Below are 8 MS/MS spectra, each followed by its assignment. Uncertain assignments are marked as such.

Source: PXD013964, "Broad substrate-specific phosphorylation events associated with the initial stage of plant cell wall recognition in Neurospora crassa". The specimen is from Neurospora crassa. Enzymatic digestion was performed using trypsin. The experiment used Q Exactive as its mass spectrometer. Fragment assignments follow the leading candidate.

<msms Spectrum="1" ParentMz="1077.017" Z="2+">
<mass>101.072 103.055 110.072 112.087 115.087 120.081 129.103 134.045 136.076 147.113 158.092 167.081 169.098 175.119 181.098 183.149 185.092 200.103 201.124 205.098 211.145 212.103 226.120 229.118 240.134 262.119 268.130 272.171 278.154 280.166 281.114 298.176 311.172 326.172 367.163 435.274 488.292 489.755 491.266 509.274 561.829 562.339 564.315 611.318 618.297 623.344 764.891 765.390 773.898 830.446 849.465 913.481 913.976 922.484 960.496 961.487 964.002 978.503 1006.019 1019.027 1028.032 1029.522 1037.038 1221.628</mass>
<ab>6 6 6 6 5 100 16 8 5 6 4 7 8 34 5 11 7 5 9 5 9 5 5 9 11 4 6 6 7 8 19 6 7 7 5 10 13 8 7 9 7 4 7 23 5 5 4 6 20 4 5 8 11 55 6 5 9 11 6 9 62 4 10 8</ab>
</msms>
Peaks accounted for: F immonium (120.081), p-H3PO4++ (1028.032), y15++ (922.484), y1 (175.119), y9++ (611.318), y12++ (773.898), int. LP-CO (183.149), y15-NH3++ (913.976), y7 (978.503), y3 (435.274), int. LP (211.145), int. SL (201.124), y16-H3PO4++ (964.002), int. LD (229.118), b6-H3PO4 (509.274), y9 (1221.628), y15-H2O++ (913.481), int. PSL-H2O (280.166), int. PS-H2O (167.081), int. PLD (326.172), y4 (564.315), int. PS (185.092), a2 (101.072), y12-NH3++ (765.390), int. PSL (298.176), R-NH3 immonium (112.087), y7-H2O (960.496), y7-NH3 (961.487), int. PSLPLD (623.344), y6 (849.465), b3-H3PO4 (212.103), y12-H2O++ (764.891), y13++ (830.446), y1-NH3 (158.092)
Assignment: AGT(+79.97)PSLPLDKDEREEFLR [strong, 95%]; else AGTPS(+79.97)LPLDKDEREEFLR [very weak, 5%]
Same sequence; the site is what is uncertain.
Modified residues: phosphorylation on T3
Theoretical neutral mass: 2152.0202 Da
Source protein: Kinesin heavy chain (kin, P48467)
Residues the ladder does not order: A1-T3, P4-S5, P7-D9, K10-D11, R13-E14, F16-L17

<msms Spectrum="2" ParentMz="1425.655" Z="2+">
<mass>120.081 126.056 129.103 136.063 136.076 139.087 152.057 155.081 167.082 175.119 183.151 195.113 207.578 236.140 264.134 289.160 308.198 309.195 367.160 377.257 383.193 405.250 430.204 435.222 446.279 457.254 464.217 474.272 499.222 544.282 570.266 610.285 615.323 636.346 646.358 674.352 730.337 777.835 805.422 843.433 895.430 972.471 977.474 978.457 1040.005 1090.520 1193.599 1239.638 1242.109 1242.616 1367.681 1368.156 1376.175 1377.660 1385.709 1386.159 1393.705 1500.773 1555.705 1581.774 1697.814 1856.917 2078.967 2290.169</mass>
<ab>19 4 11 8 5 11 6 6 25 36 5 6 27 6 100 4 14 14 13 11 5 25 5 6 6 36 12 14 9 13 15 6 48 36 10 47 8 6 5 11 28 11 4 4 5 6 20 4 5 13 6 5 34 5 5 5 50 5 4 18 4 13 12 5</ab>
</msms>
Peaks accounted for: y14 (1393.705), y6 (615.323), b7-H3PO4 (674.352), y1 (175.119), y4 (457.254), int. PPPL (405.250), y24++ (1193.599), y16 (1581.774), int. PPL (308.198), y5 (544.282), b4-H3PO4 (367.160), y25++ iso1 (1242.616), b5-H3PO4 (464.217), y21 (2078.967), y8 (843.433), y9 (972.471), y7 (730.337), int. PGID (383.193), y21++ (1040.005), y25++ (1242.109), y12 (1239.638), y2 (289.160)
Assignment: AES(+79.97)PPPLPGIDDGMPGPAVELDASPANR [very strong, 99%]
Modified residues: phosphorylation on S3
Theoretical neutral mass: 2849.2943 Da
Source protein: pH-response regulator protein palI/prr-5 (prr-5, Q7SFN5)
Residues the ladder does not order: A1-S3, P5-L7, P8-D12, G13-M14, P15-G16, P17-V19, P25-A26

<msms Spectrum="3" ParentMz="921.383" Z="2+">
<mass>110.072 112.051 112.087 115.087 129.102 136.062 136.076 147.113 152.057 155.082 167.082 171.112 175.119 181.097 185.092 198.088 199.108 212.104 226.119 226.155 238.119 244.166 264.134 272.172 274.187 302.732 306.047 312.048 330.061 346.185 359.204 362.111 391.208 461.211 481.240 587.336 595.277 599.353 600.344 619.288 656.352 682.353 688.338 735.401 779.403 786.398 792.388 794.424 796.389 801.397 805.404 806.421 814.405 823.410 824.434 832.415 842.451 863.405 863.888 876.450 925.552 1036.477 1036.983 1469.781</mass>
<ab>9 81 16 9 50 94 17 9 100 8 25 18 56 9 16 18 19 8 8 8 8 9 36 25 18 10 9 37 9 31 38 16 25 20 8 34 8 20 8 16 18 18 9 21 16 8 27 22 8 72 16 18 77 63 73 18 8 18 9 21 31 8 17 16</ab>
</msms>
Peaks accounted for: y1 (175.119), y3 (359.204), b3 (391.208), b8 (876.450), Y immonium (136.076), R-NH3 immonium (112.087)
Assignment: YARPGFPSS(+79.97)TATS(+79.97)PSR [very weak, 30%]; else YARPGFPSST(+79.97)ATS(+79.97)PSR [very weak, 20%]; else YARPGFPSSTAT(+79.97)S(+79.97)PSR [very weak, 15%]; else YARPGFPS(+79.97)STATS(+79.97)PSR [very weak, 15%]
Same sequence; the site is what is uncertain.

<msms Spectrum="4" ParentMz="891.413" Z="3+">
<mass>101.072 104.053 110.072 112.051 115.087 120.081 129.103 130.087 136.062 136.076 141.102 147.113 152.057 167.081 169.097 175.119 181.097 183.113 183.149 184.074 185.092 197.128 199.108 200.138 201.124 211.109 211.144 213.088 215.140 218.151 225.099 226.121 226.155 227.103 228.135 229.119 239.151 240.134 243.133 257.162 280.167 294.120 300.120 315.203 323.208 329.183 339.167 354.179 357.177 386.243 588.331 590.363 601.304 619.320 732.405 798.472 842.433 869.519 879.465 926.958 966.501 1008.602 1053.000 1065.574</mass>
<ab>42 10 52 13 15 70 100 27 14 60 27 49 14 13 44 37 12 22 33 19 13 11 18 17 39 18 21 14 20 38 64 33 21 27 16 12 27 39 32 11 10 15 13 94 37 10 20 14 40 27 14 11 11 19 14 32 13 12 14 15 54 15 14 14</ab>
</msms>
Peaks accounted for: F immonium (120.081), Y immonium (136.076), y8 (966.501), H immonium (110.072), Q immonium (101.072), b3 (357.177), y1 (175.119), b2 (243.133), a2 (215.140), b3-H2O (339.167), y5 (619.320), y16-H3PO4++ (926.958), y7 (879.465), y9 (1065.574), y18-H3PO4++ (1053.000), y6 (732.405), y5-H2O (601.304), a3 (329.183)
Assignment: LENLHDNRNS(+79.97)GNYVSFLSQTQR [strong, 90%]
Modified residues: phosphorylation on S10
Theoretical neutral mass: 2671.2140 Da
Source protein: Leucine Rich Repeat domain-containing protein (NCU00046, U9WGL9)
Residues the ladder does not order: L1-E2, L4-Y13, S18-Q21

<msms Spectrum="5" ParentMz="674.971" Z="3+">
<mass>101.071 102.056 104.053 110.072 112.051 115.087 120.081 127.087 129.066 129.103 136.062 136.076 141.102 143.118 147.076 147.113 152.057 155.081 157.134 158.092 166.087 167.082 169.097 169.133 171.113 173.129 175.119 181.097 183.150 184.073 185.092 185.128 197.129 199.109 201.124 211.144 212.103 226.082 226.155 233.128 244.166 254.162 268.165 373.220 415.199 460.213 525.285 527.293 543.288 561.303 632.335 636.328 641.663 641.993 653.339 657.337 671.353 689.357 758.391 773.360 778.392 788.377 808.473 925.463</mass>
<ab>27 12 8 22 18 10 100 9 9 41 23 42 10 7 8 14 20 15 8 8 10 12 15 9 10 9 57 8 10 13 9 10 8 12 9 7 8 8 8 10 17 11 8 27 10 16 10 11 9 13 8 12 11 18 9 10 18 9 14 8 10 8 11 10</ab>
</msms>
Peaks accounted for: F immonium (120.081), y1 (175.119), Y immonium (136.076), y3 (373.220), Q immonium (101.071), y7-H2O (671.353), y5 (561.303), b7 (778.392), a2 (183.150), int. PGIM(+15.99) (415.199), y7 (689.357), y5-H2O (543.288), y1-NH3 (158.092), b3 (268.165), M immonium (104.053), y6 (632.335), b2 (211.144)
Assignment: LPGIM(+15.99)SYFNQS(+79.97)GASTPTR [strong, 95%]
Modified residues: oxidation on M5 and phosphorylation on S11
Theoretical neutral mass: 2021.8918 Da
Source protein: non-specific serine/threonine protein kinase (stk-10, V5IQP2)
Residues the ladder does not order: L1-P2, I4-Y7, F8-S11, S14-T15, P16-T17

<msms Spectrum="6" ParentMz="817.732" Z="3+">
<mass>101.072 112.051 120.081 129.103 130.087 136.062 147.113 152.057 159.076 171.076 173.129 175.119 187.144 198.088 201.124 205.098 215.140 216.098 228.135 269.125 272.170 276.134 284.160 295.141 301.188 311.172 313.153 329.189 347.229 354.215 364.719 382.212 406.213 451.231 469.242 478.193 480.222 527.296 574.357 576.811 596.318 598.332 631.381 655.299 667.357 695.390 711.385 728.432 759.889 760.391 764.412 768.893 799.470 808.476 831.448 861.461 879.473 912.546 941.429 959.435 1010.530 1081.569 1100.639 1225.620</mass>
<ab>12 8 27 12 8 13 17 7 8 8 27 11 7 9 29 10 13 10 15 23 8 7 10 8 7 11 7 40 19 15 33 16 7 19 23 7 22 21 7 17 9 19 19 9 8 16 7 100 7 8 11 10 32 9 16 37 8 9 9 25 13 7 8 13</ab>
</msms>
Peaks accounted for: y8 (728.432), y8++ (364.719), y9 (799.470), b11 (959.435), int. PGGG (269.125), b6-H2O (469.242), y7 (631.381), y3 (347.229), y1 (147.113), int. PGGGI (382.212), b3 (228.135), y1-H2O (129.103), Q immonium (101.072), b4-H2O (311.172), int. GTG (216.098), b8-H2O (655.299), b11-H2O (941.429), y10 (912.546), int. GTG-H2O (198.088), y1-NH3 (130.087), y12 (1100.639), y6 (574.357)
Assignment: GGITGTGEGQTPS(+79.97)QSTLAPGGGISIK [weak, 50%]; else GGITGTGEGQT(+79.97)PSQSTLAPGGGISIK [very weak, 20%]; else GGITGTGEGQTPSQS(+79.97)TLAPGGGISIK [very weak, 10%]
Same sequence; the site is what is uncertain.

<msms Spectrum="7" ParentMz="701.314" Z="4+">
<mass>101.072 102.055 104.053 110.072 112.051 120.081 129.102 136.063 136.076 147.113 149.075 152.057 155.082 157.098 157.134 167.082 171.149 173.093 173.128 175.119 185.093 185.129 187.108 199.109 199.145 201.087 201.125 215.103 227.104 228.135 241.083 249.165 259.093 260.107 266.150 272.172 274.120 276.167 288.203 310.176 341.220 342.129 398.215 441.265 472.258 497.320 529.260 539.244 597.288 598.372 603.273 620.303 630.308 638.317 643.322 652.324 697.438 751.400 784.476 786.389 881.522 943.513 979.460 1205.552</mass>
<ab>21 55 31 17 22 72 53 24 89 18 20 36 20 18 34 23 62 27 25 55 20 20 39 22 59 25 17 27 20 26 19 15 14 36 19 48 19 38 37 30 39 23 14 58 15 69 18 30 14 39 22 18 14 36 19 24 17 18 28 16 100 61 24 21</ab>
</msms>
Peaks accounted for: y8 (881.522), Y immonium (136.076), y4 (497.320), y8++ (441.265), y1 (175.119), E immonium (102.055), y5 (598.372), int. VGAL (341.220), y7 (784.476), a2 (173.093), int. VGA (228.135), b2 (201.087), y6 (697.438), y4++ (249.165)
Assignment: AES(+79.97)PSDRS(+79.97)PDSEYVGALPSVTPPKR [very weak, 35%]; else AESPSDRS(+79.97)PDS(+79.97)EYVGALPSVTPPKR [very weak, 10%]; else AES(+79.97)PSDRSPDS(+79.97)EYVGALPSVTPPKR [very weak, 10%]; else AESPS(+79.97)DRS(+79.97)PDSEYVGALPSVTPPKR [very weak, 10%]
Same sequence; the site is what is uncertain.

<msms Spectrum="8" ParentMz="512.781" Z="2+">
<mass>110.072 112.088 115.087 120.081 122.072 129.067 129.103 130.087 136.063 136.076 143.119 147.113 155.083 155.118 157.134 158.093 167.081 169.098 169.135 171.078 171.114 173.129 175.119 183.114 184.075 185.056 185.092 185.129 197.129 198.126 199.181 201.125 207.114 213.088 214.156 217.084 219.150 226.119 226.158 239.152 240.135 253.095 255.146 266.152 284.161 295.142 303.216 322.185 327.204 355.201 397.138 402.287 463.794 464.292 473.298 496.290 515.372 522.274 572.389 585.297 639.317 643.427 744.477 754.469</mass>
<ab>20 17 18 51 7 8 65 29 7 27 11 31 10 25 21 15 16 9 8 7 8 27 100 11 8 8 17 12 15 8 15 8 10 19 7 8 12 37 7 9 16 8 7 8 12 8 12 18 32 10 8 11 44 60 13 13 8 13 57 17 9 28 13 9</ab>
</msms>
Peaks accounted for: y1 (175.119), y5 (572.389), p-H3PO4++ (463.794), y6 (643.427), R-NH3 immonium (112.088), y1-NH3 (158.093), y7 (744.477), b3-H3PO4 (284.161), y2 (303.216), b2-H3PO4 (183.114), y3 (402.287), b4-H3PO4 (355.201), a2 (253.095), y4 (515.372)
Assignment: S(+79.97)LTAGLVKR [strong, 95%]
Modified residues: phosphorylation on S1
Theoretical neutral mass: 1023.5478 Da
Source protein: Inositol polyphosphate-related phosphatase domain-containing protein (NCU01047, Q1K8B9)
Residues the ladder does not order: S1-L2